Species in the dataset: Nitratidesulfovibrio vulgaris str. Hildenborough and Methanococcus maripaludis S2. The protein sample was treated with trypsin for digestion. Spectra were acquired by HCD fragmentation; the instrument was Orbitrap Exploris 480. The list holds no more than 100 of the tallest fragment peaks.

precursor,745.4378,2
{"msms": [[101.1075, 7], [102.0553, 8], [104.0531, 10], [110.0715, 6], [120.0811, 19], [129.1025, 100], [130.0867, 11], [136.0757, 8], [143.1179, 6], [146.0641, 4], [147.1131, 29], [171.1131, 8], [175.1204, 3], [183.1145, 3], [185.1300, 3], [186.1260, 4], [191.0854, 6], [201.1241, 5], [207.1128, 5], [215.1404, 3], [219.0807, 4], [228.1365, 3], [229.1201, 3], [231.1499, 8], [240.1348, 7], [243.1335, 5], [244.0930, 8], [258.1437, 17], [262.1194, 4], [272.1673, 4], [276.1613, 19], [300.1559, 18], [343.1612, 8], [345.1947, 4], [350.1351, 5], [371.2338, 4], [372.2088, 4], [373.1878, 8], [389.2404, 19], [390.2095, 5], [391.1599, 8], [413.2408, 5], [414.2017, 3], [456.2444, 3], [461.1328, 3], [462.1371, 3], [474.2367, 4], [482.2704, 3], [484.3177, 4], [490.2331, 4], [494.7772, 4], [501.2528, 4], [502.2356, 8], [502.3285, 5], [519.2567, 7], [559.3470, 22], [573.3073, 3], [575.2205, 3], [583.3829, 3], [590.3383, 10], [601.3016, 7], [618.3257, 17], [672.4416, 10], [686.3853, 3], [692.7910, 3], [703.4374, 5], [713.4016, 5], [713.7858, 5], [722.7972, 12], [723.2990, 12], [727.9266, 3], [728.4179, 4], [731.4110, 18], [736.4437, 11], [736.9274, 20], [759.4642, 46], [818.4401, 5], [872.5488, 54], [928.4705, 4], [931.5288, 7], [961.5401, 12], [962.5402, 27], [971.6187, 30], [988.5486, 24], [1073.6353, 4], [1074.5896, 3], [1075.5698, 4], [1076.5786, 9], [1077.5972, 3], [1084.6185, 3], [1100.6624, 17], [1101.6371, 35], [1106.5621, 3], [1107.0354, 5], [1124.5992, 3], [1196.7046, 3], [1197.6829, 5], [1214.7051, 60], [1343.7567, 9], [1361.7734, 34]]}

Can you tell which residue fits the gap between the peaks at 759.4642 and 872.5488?
The distance between the peaks is 113.0846, which fits the residue mass of leucine or isoleucine (L/I), 113.0841.

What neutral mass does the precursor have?
Applying (m/z − 1.00728) × 2 yields 1488.861 Da.

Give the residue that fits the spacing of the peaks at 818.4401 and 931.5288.
Gap: 113.0887 | Match: leucine or isoleucine (L/I) | Residue mass: 113.0841

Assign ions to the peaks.
101.1075 is a1; 102.0553 is imm. E; 120.0811 is imm. F; 129.1025 is y1-H2O; 130.0867 is y1-NH3; 143.1179 is int. LG-CO; 147.1131 is y1; 171.1131 is int. LG; 183.1145 is int. IS-H2O; 201.1241 is int. IS; 215.1404 is int. LE-CO; 229.1201 is int. EV; 243.1335 is int. LE; 244.0930 is int. NE; 258.1437 is y2-H2O; 262.1194 is int. FN; 343.1612 is int. NEV; 371.2338 is y3-H2O; 372.2088 is b3-H2O; 373.1878 is b3-NH3; 389.2404 is y3; 390.2095 is b3; 391.1599 is int. FNE; 413.2408 is int. GLLE; 456.2444 is int. NEVI; 484.3177 is y4-H2O; 490.2331 is int. FNEV; 494.7772 is b9 2+; 501.2528 is b4-H2O; 502.2356 is b4-NH3; 502.3285 is y4; 519.2567 is b4; 559.3470 is y5; 601.3016 is b5-NH3; 618.3257 is b5; 713.4016 is b6-H2O; 731.4110 is b6; 736.9274 is parent-NH3 2+; 759.4642 is y7; 818.4401 is b7; 872.5488 is y8; 931.5288 is b8; 971.6187 is y9; 988.5486 is b9; 1073.6353 is a10; 1084.6185 is b10-NH3; 1100.6624 is y10; 1101.6371 is b10; 1196.7046 is b11-H2O; 1197.6829 is b11-NH3; 1214.7051 is b11; 1343.7567 is b12; 1361.7734 is y12

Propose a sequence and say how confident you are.
  KFNEVISLGLLEK (prob. 0.99)

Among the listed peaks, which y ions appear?
y1, y3, y4, y5, y7, y8, y9, y10 and y12.